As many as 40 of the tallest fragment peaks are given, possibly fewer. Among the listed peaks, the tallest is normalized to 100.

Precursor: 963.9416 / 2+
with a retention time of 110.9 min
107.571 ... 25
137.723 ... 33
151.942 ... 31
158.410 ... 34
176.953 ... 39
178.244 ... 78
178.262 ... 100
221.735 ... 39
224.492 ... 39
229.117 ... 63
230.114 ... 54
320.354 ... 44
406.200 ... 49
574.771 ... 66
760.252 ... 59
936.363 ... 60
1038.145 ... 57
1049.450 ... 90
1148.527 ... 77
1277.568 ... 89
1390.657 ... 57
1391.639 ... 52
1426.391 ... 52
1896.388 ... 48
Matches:
1. HDEDPVNELVELMTQSA	fairly confident, 90%
Formula: C80H127N21O32S
Monoisotopic mass: 1925.8677 Da
Mass error: +0.5 ppm
Intensity explained: 37%
Order taken from the database: H1-E8, T14-A17
Ion assignments: y4 at 406.200; b8 at 936.363; b9 at 1049.450; b10 at 1148.527; b10^2+ at 574.771; b11 at 1277.568; b12 at 1390.657

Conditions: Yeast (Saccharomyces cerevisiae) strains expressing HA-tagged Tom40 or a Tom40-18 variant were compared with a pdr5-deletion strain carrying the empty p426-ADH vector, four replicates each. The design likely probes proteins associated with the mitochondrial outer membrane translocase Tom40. Sample conditions: organism: Saccharomyces cerevisiae. Peptides were generated by digestion with trypsin. Frag. method: HCD.